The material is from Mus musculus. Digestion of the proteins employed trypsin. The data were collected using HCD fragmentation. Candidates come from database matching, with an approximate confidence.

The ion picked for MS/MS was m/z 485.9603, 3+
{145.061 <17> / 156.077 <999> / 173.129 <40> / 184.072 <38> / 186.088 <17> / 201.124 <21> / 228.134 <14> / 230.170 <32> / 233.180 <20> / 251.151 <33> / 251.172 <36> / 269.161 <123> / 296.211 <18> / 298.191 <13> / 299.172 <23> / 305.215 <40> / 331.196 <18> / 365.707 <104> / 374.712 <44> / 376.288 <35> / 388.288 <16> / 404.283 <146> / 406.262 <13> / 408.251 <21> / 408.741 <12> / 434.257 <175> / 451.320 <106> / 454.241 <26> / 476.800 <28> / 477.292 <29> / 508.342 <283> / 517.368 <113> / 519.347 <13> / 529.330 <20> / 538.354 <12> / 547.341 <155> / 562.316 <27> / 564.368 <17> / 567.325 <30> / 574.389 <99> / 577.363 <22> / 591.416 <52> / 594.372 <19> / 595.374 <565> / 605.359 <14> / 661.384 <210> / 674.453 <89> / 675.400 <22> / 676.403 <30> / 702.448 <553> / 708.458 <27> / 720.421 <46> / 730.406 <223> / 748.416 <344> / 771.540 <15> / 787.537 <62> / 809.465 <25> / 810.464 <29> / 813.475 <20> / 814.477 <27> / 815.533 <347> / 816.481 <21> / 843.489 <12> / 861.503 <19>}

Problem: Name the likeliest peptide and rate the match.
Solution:
- (tmtpro)-EINSLSGK(tmtpro): very strong, 99%

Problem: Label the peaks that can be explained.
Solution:
595.374 → y3
748.416 → b4
508.342 → y2
730.406 → b4-H2O
661.384 → b3
434.257 → b1
547.341 → b2
451.320 → y1
720.421 → a4
305.215 → tag ion
708.458 → y4
577.363 → y3-H2O
529.330 → b2-H2O
861.503 → b5
298.191 → y3++
519.347 → a2
406.262 → a1
843.489 → b5-H2O

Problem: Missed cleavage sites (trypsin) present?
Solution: No missed sites.